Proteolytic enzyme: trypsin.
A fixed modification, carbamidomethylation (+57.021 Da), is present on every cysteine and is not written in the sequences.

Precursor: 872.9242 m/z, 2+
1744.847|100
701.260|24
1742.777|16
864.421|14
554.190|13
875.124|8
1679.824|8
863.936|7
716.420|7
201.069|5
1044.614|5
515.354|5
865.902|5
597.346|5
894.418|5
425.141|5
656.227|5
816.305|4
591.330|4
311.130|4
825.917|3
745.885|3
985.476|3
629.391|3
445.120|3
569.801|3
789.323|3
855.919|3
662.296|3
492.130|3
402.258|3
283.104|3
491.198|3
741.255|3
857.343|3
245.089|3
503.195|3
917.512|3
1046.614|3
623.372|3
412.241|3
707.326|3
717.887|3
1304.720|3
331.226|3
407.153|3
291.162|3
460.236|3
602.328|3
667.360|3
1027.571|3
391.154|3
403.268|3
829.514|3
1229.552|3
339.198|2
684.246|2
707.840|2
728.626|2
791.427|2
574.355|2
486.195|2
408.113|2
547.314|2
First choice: M[Oxidation]YNEFGGTLSNLALAK
Certainty: 99%
Chemical formula: C77H121N19O25S
Error: -9.4 ppm
Matched intensity: 54%
Precursor neutral mass: 1743.834 Da
Ions assigned: 407.153: YNE internal; 425.141: b3; 515.354: y5; 554.190: b4; 629.391: y6; 684.246: b5-NH3; 701.260: b5; 716.420: y7; 717.887: y14++; 741.255: b6-NH3; 829.514: y8; 863.936: prec-H2O++; 864.421: prec-NH3++; 1027.571: y11-NH3; 1044.614: y11; 1744.847: prec